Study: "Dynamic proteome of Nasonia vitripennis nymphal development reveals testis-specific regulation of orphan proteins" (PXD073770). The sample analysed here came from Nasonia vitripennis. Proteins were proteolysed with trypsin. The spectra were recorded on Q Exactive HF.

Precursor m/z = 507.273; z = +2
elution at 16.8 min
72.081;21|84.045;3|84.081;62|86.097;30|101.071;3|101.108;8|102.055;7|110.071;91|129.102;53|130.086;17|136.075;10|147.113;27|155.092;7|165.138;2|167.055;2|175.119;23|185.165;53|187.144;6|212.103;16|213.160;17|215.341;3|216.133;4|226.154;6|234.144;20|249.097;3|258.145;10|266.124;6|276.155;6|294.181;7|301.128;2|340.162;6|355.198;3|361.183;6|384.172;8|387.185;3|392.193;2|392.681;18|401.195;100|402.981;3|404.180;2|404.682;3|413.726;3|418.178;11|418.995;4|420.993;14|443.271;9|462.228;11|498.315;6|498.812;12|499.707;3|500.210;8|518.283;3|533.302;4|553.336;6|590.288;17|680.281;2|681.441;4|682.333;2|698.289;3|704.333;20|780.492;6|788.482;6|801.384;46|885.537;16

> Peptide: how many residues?
Length: 9 residues.

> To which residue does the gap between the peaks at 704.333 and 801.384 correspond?
gap=97.051; residue=proline (P); residue mass=97.053

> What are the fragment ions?
mz,ion
175.119,y1
361.183,y3
462.228,y4
590.288,y5
704.333,y6
801.384,y7
401.195,y7(2+)
213.160,b2
392.193,y7-H2O(2+)
392.681,y7-NH3(2+)
185.165,a2
212.103,int. PN
340.162,int. PNQ
72.081,V immonium
84.045,Q-NH3 immonium
86.097,L/I immonium
101.071,Q immonium

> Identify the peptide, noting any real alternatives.
LVPNQTADR
Estimated probability: 0.99
Alternatives: n/a